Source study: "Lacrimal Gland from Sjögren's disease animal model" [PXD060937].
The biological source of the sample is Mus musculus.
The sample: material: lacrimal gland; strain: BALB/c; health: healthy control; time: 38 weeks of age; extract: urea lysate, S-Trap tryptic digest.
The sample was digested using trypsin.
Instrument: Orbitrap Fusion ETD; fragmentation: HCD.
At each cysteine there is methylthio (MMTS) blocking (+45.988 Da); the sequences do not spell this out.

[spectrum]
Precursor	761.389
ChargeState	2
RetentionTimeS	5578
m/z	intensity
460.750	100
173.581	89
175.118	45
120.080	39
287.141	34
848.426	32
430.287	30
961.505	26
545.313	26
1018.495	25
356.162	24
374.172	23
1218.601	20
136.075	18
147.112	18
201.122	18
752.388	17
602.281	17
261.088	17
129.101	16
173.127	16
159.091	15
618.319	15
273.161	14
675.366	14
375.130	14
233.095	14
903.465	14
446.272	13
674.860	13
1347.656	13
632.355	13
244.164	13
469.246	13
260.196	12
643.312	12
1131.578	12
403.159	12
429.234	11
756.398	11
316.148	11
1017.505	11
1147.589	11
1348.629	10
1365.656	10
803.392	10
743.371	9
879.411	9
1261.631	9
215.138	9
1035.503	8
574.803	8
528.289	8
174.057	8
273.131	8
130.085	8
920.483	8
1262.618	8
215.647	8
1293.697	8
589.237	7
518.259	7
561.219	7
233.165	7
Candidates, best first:
* (ac)-MLSLDFLDDVRR, 99%
Mods: acetylation on the N-terminus | Formula: C66H108N18O21S | Share of listed intensity explained: 56% | Cleavages seen: 8 of 11 | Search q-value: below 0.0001 | Observed mass: 1520.763 Da | Residues whose order the peaks leave open: F6-D8, V10-R11
What each peak is:
| m/z | ion |
|---|---|
| 120.080 | Imm-F |
| 173.127 | internal-LS-CO |
| 174.057 | b1+ |
| 175.118 | y1+ |
| 201.122 | internal-LS |
| 287.141 | b2+ |
| 316.148 | internal-SLD |
| 356.162 | b3-H2O+ |
| 374.172 | b3+ |
| 429.234 | internal-LSLD |
| 430.287 | y3+ |
| 460.750 | y7++ |
| 469.246 | b4-H2O+ |
| 518.259 | y8++ |
| 528.289 | y4-NH3+ |
| 545.313 | y4+ |
| 574.803 | y9++ |
| 602.281 | b5+ |
| 618.319 | y10++ |
| 643.312 | y5-NH3+ |
| 674.860 | y11++ |
| 675.366 | y11++ M+1 |
| 752.388 | precursor-H2O++ |
| 756.398 | y6-NH3+ |
| 903.465 | y7-NH3+ |
| 920.483 | y7+ |
| 1017.505 | y8-H2O+ |
| 1018.495 | y8-NH3+ |
| 1131.578 | y9-NH3+ |
| 1218.601 | y10-NH3+ |
| 1347.656 | b11+ |